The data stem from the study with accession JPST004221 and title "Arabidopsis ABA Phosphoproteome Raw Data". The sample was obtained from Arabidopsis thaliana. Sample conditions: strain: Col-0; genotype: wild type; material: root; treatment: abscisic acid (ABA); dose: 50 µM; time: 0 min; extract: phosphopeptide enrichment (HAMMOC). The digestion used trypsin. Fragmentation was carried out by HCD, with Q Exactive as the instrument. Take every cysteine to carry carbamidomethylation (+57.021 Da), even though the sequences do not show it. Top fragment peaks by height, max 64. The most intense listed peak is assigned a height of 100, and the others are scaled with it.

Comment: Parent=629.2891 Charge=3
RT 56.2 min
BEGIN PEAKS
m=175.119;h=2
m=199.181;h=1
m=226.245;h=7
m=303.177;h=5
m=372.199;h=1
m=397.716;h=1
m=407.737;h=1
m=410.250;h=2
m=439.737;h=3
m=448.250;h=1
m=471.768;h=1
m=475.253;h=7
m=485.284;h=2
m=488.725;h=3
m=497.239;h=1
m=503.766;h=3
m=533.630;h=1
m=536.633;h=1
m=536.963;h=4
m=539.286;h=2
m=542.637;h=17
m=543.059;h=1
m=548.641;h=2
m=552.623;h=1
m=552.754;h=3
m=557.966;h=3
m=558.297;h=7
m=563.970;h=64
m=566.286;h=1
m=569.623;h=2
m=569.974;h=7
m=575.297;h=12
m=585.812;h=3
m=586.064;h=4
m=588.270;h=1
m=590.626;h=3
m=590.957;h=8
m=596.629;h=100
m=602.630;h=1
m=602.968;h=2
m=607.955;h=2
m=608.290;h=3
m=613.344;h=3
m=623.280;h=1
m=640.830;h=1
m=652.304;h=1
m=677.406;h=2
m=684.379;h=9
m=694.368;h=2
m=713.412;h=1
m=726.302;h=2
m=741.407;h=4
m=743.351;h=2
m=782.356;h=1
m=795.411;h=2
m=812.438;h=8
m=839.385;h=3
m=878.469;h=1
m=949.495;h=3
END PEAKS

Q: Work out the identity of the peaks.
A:
175.119 → y1
303.177 → y2
782.356 → y6
726.302 → b6
839.385 → b7
488.725 → b8++
552.754 → b9++
588.270 → b10++
652.304 → b11++
372.199 → y3-H3PO4
485.284 → y4-H3PO4
613.344 → y5-H3PO4
684.379 → y6-H3PO4
812.438 → y7-H3PO4
949.495 → y8-H3PO4
475.253 → y8-H3PO4++
640.830 → y11-H3PO4++
410.250 → b4-H3PO4
741.407 → b7-H3PO4
878.469 → b8-H3PO4
439.737 → b8-H3PO4++
503.766 → b9-H3PO4++
539.286 → b10-H3PO4++
743.351 → b13-H3PO4++
596.629 → prec-H3PO4+++
607.955 → prec-CH4SO+++
623.280 → prec-H2O+++
608.290 → prec-CH4SO+++ iso1

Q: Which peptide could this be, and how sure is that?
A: RALS(ph)M(ox)AIHQAQLS(ph)QR
Estimated probability: 99%

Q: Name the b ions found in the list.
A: b6, b7, b8, b9, b10 and b11.

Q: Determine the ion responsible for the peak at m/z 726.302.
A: What appears at m/z 726.302 is b6, namely the first 6 residues (RALSMA), charge 1+.

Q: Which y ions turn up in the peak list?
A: y1, y2 and y6.

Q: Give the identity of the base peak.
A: The m/z 596.629 peak is prec-H3PO4+++, meaning the whole peptide after loss of phosphoric acid.